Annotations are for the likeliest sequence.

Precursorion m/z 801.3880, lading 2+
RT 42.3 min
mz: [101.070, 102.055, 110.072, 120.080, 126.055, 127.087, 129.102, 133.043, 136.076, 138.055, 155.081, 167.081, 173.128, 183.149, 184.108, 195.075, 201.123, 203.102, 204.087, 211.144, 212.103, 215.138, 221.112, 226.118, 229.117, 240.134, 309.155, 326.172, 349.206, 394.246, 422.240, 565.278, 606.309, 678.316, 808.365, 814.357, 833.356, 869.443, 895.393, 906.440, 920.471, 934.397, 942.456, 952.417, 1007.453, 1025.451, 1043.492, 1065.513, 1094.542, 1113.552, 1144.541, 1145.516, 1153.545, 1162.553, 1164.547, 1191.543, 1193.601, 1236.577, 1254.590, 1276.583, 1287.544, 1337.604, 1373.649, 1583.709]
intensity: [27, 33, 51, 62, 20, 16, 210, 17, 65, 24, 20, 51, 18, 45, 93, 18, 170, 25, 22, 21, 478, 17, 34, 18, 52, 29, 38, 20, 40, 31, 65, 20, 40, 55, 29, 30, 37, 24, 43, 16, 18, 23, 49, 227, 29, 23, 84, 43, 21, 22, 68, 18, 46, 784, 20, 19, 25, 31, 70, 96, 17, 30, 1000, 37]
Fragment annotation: 221.112 -> y2, 349.206 -> y3, 565.278 -> y5, 808.365 -> y7, 895.393 -> y8, 952.417 -> y9, 1162.553 -> y11, 1373.649 -> y13, 229.117 -> b2, 326.172 -> b3, 102.055 -> y1-H2O, 203.102 -> y2-H2O, 1144.541 -> y11-H2O, 1145.516 -> y11-NH3, 678.316 -> y13-H2O^2, 201.123 -> a2, 183.149 -> internal-IP-CO, 184.108 -> internal-PN-CO, 211.144 -> internal-IP, 212.103 -> internal-PN, 309.155 -> internal-PNP, 422.240 -> internal-IPNP
First choice: DIPNPIGSENSEKTT
Posterior probability: 99%
Other candidates: n/a
Chemical formula: C66H108N18O28 | Precursor mass error: +2.1 ppm | Share of listed intensity explained: 68% | Cleavages seen: 9 of 14 | From protein: Alpha-S1-casein (CSN1S1, P02662) | Organism: Bos taurus | Residues whose order the peaks leave open: D1-I2, P5-I6, E9-N10, S11-E12

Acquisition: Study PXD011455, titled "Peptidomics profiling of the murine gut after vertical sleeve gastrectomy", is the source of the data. The sample was obtained from Mus musculus. Recorded for this sample: extract: 80% acetonitrile supernatant, HLB solid phase extraction, reduced and alkylated peptides. No enzymatic digestion preceded the measurement of these peptides. The mass spectrometer was Q Exactive.